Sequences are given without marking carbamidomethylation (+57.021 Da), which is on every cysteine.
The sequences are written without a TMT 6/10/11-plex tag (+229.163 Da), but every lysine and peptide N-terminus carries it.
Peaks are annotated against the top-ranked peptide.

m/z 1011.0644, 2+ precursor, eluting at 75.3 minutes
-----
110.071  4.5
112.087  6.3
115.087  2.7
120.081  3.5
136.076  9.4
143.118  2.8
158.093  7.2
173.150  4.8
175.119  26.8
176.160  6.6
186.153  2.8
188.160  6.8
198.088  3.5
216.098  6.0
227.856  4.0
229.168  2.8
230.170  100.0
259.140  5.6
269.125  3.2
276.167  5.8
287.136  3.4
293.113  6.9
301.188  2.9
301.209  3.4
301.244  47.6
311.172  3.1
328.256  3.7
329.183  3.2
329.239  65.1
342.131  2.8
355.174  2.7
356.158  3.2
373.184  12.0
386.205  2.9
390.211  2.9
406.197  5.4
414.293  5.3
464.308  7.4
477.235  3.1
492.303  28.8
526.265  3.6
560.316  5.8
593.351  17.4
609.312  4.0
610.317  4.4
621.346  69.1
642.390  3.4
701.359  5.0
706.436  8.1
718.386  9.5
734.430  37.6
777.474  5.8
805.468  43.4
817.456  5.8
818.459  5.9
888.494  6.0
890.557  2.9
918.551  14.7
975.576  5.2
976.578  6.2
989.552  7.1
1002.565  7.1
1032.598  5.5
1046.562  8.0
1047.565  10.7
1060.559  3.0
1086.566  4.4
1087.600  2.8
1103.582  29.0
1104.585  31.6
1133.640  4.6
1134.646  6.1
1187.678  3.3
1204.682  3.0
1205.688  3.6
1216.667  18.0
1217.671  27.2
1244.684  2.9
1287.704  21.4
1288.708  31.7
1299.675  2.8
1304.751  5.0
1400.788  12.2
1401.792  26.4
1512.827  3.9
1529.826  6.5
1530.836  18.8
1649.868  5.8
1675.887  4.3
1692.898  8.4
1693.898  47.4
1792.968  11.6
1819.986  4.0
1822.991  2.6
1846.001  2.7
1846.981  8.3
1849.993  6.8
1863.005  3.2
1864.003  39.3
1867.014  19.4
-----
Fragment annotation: 175.12 = y(1) | 276.17 = y(2) | 390.21 = y(3) | 560.32 = y(5) | 718.39 = y(7) | 817.46 = y(8) | 888.49 = y(9) | 1046.56 = y(11) | 1103.58 = y(12) | 1216.67 = y(13) | 1287.70 = y(14) | 1400.79 = y(15) | 1529.83 = y(16) | 1692.90 = y(17) | 329.24 = b(1) | 492.30 = b(2) | 621.35 = b(3) | 734.43 = b(4) | 805.47 = b(5) | 918.55 = b(6) | 975.58 = b(7) | 1032.60 = b(8) | 1133.64 = b(9) | 1204.68 = b(10) | 158.09 = y(1)-NH3 | 259.14 = y(2)-NH3 | 373.18 = y(3)-NH3 | 701.36 = y(7)-NH3 | 1086.57 = y(12)-NH3 | 301.24 = a(1) | 464.31 = a(2) | 593.35 = a(3) | 706.44 = a(4) | 777.47 = a(5) | 890.56 = a(6) | 198.09 = int NT-H2O | 216.10 = int NT | 287.14 = int GGTA | 293.11 = int YE | 311.17 = int LNT-H2O | 329.18 = int LNT | 386.21 = int TGLN | 406.20 = int YEL | 477.24 = int YELA | 112.09 = immonium R-NH3 | 136.08 = immonium Y | 230.17 = intact tag | 818.46 = y(8)+i | 976.58 = b(7)+i | 1104.59 = y(12)+i | 1134.65 = b(9)+i | 1205.69 = b(10)+i | 1288.71 = y(14)+i
Top candidate: VYELALGGTAVGTGLNTR, confident, 99%
Modified residues: only the fixed ones | Elemental formula: C86[13C]4H150N23[15N]O28 | Calculated mass: 2020.1156 Da | Mass error: -0.7 ppm | Explained intensity: 69% | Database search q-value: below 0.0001 | Order taken from the database: G12-T13, G14-L15

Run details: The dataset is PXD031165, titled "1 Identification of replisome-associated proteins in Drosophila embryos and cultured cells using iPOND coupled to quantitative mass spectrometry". This one is from Drosophila melanogaster. Recorded for this sample: extract: iPOND streptavidin pull-down of EdU-labelled nascent chromatin; multiplexed conditions: EdU pulse and thymidine chase replicates. Digest: trypsin. Fragmentation: HCD.